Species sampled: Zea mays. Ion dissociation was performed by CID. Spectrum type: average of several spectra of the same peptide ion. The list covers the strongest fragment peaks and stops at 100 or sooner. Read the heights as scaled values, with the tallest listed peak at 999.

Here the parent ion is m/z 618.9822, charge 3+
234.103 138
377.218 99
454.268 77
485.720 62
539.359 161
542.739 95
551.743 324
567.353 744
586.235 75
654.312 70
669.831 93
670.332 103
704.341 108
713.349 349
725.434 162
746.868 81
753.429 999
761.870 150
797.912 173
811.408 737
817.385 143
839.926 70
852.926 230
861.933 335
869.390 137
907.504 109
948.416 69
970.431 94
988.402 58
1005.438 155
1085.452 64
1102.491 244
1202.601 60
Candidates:
1) RPLSLWPGMYHSPVTN: high
Mods: none
Chemical formula: C85H127N23O22S
Calculated mass: 1853.9247 Da
Bond coverage: 12 of 15
Fragment assignments: 234.103 [y2]; 654.312 [y6]; 817.385 [y7]; 948.416 [y8]; 1005.438 [y9]; 1102.491 [y10]; 551.743 [y10(2+)]; 454.268 [b4]; 567.353 [b5]; 753.429 [b6]; 377.218 [b6(2+)]; 907.504 [b8]; 669.831 [b11(2+)]; 713.349 [b12(2+)]; 761.870 [b13(2+)]; 811.408 [b14(2+)]; 861.933 [b15(2+)]; 988.402 [y9-NH3]; 1085.452 [y10-NH3]; 542.739 [y10-H2O(2+)]; 704.341 [b12-H2O(2+)]; 852.926 [b15-H2O(2+)]; 539.359 [a5]; 725.434 [a6]; 586.235 [int(PGMYH)]; 670.332 [b11(2+)+i]